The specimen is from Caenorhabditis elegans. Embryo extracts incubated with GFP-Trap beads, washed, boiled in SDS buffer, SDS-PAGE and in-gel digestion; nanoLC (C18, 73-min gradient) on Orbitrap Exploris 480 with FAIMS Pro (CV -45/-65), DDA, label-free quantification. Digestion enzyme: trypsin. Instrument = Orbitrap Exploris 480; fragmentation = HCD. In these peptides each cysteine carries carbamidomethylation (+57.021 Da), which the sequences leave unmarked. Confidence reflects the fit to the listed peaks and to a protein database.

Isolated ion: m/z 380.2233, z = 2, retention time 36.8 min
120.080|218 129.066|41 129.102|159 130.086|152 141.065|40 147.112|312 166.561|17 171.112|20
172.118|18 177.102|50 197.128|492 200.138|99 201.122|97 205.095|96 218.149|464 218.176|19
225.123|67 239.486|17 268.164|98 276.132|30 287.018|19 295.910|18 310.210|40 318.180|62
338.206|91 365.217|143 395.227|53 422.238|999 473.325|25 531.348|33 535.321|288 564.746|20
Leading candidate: (-18.01)-ELLGFAK (moderate, 75%); else anything else (very weak, 25%)
Measured neutral mass: 758.432 Da
Interpreted peaks: 147.112 [y1]; 218.149 [y2]; 365.217 [y3]; 422.238 [y4]; 535.321 [y5]; 268.164 [y5 2+]; 225.123 [b2]; 338.206 [b3]; 395.227 [b4]; 129.102 [y1-H2O]; 130.086 [y1-NH3]; 200.138 [y2-H2O]; 201.122 [y2-NH3]; 197.128 [a2]; 310.210 [a3]; 171.112 [internal LG]; 177.102 [internal GF-CO]; 205.095 [internal GF]; 276.132 [internal GFA]; 318.180 [internal LGF]; 120.080 [imm F]